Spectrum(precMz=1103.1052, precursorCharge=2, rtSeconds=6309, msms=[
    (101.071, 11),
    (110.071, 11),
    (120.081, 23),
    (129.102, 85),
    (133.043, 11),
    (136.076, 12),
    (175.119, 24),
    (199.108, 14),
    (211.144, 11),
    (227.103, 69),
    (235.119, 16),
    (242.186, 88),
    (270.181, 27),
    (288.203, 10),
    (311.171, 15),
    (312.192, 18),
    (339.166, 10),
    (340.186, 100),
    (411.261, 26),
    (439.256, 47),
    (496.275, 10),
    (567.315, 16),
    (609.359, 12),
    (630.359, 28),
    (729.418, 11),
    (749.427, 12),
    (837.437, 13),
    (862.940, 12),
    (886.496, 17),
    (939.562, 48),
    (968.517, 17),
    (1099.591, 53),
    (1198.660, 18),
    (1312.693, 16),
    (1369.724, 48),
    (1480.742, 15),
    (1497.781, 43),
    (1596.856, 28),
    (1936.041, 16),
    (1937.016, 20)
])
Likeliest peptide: [+57.0215]-VLPELVQGNVC[+57.0215]PLVNEVLR
Probability: 50%
Peak identities:
LPE internal: 340.186
a2: 242.186
a1: 129.102
PE internal: 227.103
y9: 1099.591
y12: 1369.724
y8: 939.562
PELV internal: 439.256
y13: 1497.781
y14: 1596.856
y5: 630.359
b2: 270.181
y1: 175.119
y10: 1198.660
y17(2+): 968.517
PELVQ internal: 567.315
y11: 1312.693
y17: 1936.041
PE-CO internal: 199.108
b5: 609.359
Imm-C(cam): 133.043
y6: 729.418
Imm-Q: 101.071
LP internal: 211.144
y2: 288.203
b4: 496.275

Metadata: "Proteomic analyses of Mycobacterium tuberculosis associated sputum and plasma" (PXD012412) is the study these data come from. The study covers Mycobacterium tuberculosis and Homo sapiens. Sample details: extract: FASP tryptic digest. Protein cleavage by trypsin. Instrument: Q Exactive; fragmentation: HCD.